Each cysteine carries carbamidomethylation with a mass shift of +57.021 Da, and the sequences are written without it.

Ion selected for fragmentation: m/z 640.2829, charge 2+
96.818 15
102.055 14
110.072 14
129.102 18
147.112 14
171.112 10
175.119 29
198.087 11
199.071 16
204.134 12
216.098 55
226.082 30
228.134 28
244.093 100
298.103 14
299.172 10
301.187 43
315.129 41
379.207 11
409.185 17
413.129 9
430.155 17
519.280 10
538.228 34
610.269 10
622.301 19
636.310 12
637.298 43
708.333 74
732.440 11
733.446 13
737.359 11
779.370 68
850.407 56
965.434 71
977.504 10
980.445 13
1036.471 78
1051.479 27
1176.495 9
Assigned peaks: b2 = 244.093; y10 = 1036.471; y6 = 708.333; y9 = 965.434; y7 = 779.370; y8 = 850.407; a2 = 216.098; y5 = 637.298; b3 = 315.129; y4 = 538.228; b2-H2O = 226.082; y1 = 175.119; y3 = 409.185; b4 = 430.155; b3-NH3 = 298.103; imm. E = 102.055; internal-AV = 171.112; b4-NH3 = 413.129
Rank 1: NEADAAAVEAM(+31.99)R
Confidence in the match: probable
Modified residues: dioxidation on M11 | Molecular formula: C49H82N16O22S | Calculated monoisotopic mass: 1278.5510 Da | Mass error: +0.2 ppm | Explained intensity: 69% | Bonds covered: 9 of 11 | Measured neutral mass: 1278.551 Da | Order not fixed by the main ion series: N1-E2, A10-M11

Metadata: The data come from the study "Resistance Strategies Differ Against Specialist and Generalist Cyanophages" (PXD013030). Recorded for this sample: organism: Synechococcus; treatment: cyanophage infection. The digest was prepared with trypsin. Mass spectrometer Q Exactive, fragmentation HCD.